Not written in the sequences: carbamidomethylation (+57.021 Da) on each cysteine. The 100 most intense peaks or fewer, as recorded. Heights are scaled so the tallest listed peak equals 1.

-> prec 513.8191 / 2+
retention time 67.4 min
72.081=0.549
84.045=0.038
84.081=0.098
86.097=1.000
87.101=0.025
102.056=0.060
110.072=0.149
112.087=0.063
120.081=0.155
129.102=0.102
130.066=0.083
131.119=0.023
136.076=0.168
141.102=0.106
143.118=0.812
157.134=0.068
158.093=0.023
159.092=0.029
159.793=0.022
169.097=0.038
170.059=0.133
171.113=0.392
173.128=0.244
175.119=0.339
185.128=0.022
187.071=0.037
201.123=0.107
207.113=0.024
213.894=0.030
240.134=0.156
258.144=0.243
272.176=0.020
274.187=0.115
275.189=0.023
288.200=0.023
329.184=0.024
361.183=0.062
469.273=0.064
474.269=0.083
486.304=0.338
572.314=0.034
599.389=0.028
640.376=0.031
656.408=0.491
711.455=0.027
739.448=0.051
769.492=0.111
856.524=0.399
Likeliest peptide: AVSLGLPTLR, near certain, 99%
Calculated monoisotopic mass: 1025.6233 Da; Precursor neutral mass: 1025.624 Da
Annotation: 72.08 V immonium; 86.10 L/I immonium; 87.10 L/I immonium M+1; 112.09 R-NH3 immonium; 143.12 a2; 158.09 y1-NH3; 171.11 b2; 173.13 int(SL-CO); 175.12 y1; 201.12 int(SL); 240.13 b3-H2O; 258.14 b3; 288.20 y2; 469.27 y4-NH3; 486.30 y4; 599.39 y5; 656.41 y6; 769.49 y7; 856.52 y8

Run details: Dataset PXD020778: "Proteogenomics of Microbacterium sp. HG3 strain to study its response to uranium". Species: Microbacterium sp. Experimental condition: strain: HG3. The proteins had been digested by trypsin. The spectra were recorded on Q Exactive HF.